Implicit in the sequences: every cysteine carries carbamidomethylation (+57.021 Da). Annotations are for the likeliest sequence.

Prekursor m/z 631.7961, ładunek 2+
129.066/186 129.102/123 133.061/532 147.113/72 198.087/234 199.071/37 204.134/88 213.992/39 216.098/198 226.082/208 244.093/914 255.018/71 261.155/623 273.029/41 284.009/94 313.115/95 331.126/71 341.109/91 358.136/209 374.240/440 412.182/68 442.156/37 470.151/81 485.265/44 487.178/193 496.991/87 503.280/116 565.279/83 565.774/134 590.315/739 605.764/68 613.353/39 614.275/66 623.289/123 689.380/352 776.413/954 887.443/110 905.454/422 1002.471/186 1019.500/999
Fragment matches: 147.113 (y1) | 204.134 (y2) | 261.155 (y3) | 374.240 (y4) | 503.280 (y5) | 590.315 (y6) | 689.380 (y7) | 776.413 (y8) | 905.454 (y9) | 1019.500 (y10) | 244.093 (b2) | 358.136 (b3) | 487.178 (b4) | 129.102 (y1-H2O) | 887.443 (y9-H2O) | 1002.471 (y10-NH3) | 565.279 (y11-H2O^2) | 565.774 (y11-NH3^2) | 226.082 (b2-H2O) | 341.109 (b3-NH3) | 470.151 (b4-NH3) | 216.098 (a2) | 623.289 (precursor-NH3^2) | 313.115 (int(NES-H2O)) | 331.126 (int(NES))
Likeliest peptide: N[Deamidated]QNESVSEIGGK (0.65) / NQ[Deamidated]NESVSEIGGK (0.30)
Measured neutral mass: 1261.578 Da

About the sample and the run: Taxon: Homo sapiens. The peptides come from proteins digested with trypsin. Fragmentation was carried out by HCD.